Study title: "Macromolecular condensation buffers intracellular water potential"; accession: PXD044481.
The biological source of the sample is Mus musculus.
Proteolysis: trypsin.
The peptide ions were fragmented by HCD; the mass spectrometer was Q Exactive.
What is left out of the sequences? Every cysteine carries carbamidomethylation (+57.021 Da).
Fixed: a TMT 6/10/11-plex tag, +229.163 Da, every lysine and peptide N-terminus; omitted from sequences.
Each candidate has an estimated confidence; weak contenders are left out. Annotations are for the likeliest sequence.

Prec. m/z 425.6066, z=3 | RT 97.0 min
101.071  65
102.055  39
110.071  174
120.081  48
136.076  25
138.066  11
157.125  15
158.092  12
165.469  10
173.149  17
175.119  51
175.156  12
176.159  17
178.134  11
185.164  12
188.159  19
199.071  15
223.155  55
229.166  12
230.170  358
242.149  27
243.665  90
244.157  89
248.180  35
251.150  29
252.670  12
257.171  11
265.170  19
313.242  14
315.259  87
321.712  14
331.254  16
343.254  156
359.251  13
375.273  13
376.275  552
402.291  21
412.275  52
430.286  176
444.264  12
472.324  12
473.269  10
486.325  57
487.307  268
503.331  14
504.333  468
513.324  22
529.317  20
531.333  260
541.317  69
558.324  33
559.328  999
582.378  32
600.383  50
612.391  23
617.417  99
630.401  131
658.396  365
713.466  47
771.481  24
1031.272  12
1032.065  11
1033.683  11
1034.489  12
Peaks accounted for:
y1 +K 376.275
y2 +Q 504.333
y2^2 252.670
y3 +L 617.417
b1 +I 343.254
b2 +S 430.286
b3 +E 559.328
b4 +V 658.396
b5 +L 771.481
y1-NH3 359.251
y2-H2O 486.325
y2-NH3 487.307
y2-NH3^2 244.157
b2-H2O 412.275
b3-H2O 541.317
a1 315.259
a2 402.291
a3 531.333
a4 630.401
internal-LQ 242.149
Q immonium 101.071
E immonium 102.055
whole tag 230.170
Candidate peptides:
1. ISEVLQK: 98%
Formula: C52[13C]8H105N11[15N]2O16
Backbone bonds with an ion: 6 of 6
Source protein: Cytoskeleton-associated protein 4 (Ckap4, Q8BMK4)
Protein positions: 179-185
Taxon: Mus musculus